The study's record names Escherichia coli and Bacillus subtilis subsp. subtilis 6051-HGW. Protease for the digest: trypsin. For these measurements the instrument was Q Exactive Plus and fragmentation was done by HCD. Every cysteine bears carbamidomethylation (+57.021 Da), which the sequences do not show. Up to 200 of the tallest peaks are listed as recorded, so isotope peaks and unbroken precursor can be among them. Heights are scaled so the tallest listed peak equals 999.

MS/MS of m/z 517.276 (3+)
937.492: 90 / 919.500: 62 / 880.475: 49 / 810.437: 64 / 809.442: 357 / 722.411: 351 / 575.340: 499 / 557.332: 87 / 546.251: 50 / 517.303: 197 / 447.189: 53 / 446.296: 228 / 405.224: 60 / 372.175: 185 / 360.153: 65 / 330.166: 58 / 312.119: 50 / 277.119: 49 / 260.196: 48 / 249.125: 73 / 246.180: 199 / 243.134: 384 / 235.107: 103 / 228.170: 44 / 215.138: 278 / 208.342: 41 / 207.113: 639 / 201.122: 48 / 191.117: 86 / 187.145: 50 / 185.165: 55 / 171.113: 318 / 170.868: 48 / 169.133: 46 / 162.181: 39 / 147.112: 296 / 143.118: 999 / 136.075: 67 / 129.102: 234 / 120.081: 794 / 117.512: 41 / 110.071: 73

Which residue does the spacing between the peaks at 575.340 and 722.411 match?
The spacing comes out at 147.071. That corresponds to phenylalanine (F), residue mass 147.068.

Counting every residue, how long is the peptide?
15 amino acid residues.

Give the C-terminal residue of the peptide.
Lysine (K).

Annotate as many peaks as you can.
immonium F: 120.081
y1-H2O: 129.102
a2: 143.118
y1: 147.112
b2: 171.113
int. TV: 201.122
int. SF-CO: 207.113
y4-NH3^2: 215.138
y2-H2O: 228.170
int. SF: 235.107
int. LE: 243.134
y2: 246.180
int. FE-CO: 249.125
int. FE: 277.119
int. ETV: 330.166
int. LEE: 372.175
y7^2: 405.224
y4: 446.296
y5-H2O: 557.332
y5: 575.340
y6: 722.411
y7: 809.442
y8: 880.475
y9-H2O: 919.500
y9: 937.492

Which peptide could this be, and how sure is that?
AVLEEAGASFETVVK (high)

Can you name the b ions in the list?
b2.

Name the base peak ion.
m/z 143.118: a2, the first 2 residues (AV), charge 1+, minus CO.

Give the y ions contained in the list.
y1, y2, y4, y5, y6, y7, y8 and y9.

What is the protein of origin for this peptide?
2-iminobutanoate/2-iminopropanoate deaminase (ridA, P37552, Bacillus subtilis), residues 59 to 73.